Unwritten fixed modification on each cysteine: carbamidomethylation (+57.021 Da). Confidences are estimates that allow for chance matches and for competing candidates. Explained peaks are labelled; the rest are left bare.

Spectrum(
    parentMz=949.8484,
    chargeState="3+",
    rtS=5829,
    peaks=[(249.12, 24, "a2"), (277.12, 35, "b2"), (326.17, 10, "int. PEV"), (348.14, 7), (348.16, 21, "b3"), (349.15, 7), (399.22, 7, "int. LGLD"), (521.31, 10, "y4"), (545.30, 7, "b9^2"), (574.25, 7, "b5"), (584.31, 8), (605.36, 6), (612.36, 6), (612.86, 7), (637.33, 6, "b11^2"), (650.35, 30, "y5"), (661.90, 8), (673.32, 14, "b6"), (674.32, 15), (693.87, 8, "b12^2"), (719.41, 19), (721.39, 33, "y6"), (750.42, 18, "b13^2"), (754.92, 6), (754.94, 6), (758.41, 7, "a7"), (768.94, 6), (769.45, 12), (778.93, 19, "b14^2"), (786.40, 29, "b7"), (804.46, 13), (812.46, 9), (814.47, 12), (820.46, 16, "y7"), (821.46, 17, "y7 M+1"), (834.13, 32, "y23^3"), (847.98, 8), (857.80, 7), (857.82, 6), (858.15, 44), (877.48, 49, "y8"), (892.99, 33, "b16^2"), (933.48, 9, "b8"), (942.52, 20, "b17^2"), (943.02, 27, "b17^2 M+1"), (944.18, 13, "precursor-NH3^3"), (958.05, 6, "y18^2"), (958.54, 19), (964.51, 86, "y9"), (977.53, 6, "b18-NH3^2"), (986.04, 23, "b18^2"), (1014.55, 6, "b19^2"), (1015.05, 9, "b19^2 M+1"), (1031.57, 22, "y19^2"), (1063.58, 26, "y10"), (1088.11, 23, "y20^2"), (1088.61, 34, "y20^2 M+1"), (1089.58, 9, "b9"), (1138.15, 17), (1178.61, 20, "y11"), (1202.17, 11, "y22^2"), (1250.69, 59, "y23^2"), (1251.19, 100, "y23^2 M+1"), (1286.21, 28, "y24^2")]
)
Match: FEAPEVLFRPSLLGLDVSGVAEQVFK
Chance of being right: 99%
Next best: none close
Calculated monoisotopic mass: 2846.5218 Da
Precursor error: +0.5 ppm
Bonds covered: 20 of 25

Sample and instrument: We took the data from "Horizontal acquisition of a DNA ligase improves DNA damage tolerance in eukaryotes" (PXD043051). The origin of the sample is Adineta vaga. Experimental condition: material: whole animal soluble protein extract. Cleavage enzyme: trypsin. Spectrometer: timsTOF Pro.